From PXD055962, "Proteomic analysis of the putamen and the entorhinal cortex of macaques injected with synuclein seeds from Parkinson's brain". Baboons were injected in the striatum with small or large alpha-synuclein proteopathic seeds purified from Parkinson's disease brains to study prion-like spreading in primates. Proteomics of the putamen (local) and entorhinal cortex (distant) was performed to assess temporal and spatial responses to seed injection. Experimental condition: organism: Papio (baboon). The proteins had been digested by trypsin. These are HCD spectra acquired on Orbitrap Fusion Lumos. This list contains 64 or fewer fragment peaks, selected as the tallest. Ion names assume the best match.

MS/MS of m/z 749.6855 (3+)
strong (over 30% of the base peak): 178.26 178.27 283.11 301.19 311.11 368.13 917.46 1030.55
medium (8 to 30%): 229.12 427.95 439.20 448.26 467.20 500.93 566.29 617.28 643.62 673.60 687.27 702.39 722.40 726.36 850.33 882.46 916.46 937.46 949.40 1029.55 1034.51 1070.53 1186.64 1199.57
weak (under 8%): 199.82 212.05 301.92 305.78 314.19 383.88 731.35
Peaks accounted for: 726.36 is y6, 882.46 is y8, 1070.53 is y10, 1199.57 is y11, 687.27 is b7, 850.33 is b8, 949.40 is b9
Best match: WGDAGAEYVVESTGVFTTTEK (90%)
Modifications: none
Molecular formula: C100H147N23O36
Error: -1.4 ppm
Intensity explained: 13%
Bond coverage: 7 of 20
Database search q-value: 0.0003
Neutral mass: 2246.035 Da
Residues whose order the peaks leave open: W1-E7, S12-T13, G14-V15, F16-K21
Probable second peptide in the scan: M(+15.99)YGVLPWNAFPGK, charge 2, m/z 748.37; its peaks: 301.19 is y3, 311.11 is b2, 368.13 is b3, 448.26 is y4, 467.20 is b4, 916.46 is y8, 1029.55 is y9